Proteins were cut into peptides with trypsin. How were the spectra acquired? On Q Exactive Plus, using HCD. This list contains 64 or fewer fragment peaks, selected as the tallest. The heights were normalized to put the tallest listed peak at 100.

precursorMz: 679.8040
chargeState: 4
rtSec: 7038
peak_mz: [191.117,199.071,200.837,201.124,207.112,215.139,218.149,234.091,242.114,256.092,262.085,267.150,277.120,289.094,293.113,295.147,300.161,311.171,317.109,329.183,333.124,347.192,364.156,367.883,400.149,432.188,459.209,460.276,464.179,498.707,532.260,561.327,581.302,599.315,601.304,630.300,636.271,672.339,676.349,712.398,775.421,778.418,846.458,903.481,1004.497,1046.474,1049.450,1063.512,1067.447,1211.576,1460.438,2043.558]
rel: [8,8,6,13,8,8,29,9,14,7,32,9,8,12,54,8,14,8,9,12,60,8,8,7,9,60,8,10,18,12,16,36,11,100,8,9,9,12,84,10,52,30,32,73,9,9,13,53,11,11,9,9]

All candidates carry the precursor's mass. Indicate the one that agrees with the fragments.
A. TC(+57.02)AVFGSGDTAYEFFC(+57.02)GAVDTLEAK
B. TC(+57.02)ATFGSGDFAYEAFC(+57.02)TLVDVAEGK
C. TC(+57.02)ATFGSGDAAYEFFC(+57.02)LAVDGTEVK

A

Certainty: high
Fragment matches: y2 at 218.149, y3 at 347.192, y4 at 460.276, y5 at 561.327, y6 at 676.349, y7 at 775.421, y8 at 846.458, y9 at 903.481, y10 at 1063.512, y10(2+) at 532.260, b2 at 262.085, b3 at 333.124, b4 at 432.188, b6 at 636.271, b11 at 1067.447, y2-17 at 201.124, y3-18 at 329.183, y10-17 at 1046.474, b11-18 at 1049.450, a2 at 234.091, TL internal at 215.139, FF-28 internal at 267.150, EF internal at 277.120, C(+57.02)GA internal at 289.094, YE internal at 293.113, FF internal at 295.147, GSGD internal at 317.109, DTLE internal at 459.209